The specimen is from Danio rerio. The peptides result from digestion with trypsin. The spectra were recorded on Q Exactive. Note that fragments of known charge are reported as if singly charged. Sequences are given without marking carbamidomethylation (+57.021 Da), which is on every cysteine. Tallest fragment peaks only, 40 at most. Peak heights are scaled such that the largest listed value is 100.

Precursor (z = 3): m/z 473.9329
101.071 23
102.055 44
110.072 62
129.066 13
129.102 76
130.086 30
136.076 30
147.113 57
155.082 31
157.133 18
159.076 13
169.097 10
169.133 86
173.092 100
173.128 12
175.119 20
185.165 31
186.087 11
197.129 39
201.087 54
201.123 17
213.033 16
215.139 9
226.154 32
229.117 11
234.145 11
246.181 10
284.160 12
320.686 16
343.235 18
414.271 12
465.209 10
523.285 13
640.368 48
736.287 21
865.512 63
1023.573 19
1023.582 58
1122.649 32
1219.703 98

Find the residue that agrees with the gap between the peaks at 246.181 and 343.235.
It works out to 97.054, which fits proline (P) (residue mass 97.053).

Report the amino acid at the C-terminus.
Lysine, i.e. K.

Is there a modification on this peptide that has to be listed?
The answer is no.

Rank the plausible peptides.
1) AEPVSAPKPEAPVK (prob. 0.98)

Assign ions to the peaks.
| m/z | ion |
|---|---|
| 102.055 | immonium E |
| 129.102 | y1-H2O |
| 130.086 | y1-NH3 |
| 147.113 | y1 |
| 159.076 | internal SA |
| 169.097 | internal AP |
| 169.133 | internal PV-CO |
| 173.092 | a2 |
| 197.129 | internal PV |
| 201.087 | b2 |
| 226.154 | internal PK |
| 246.181 | y2 |
| 284.160 | internal PVS |
| 320.686 | y6++ |
| 343.235 | y3 |
| 414.271 | y4 |
| 523.285 | internal PKPEA |
| 640.368 | y6 |
| 865.512 | y8 |
| 1023.582 | y10 |
| 1122.649 | y11 |
| 1219.703 | y12 |

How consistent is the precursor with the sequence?
m/z (calc) = 473.9329; error = 0.0 ppm.

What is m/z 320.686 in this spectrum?
The ion y6++ accounts for m/z 320.686: the last 6 residues (PEAPVK), charge 2+.

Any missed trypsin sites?
Missed cleavages: none.

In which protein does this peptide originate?
Nascent polypeptide-associated complex subunit alpha isoform X1 (naca, A0AC58IIH6), residues 420 to 433.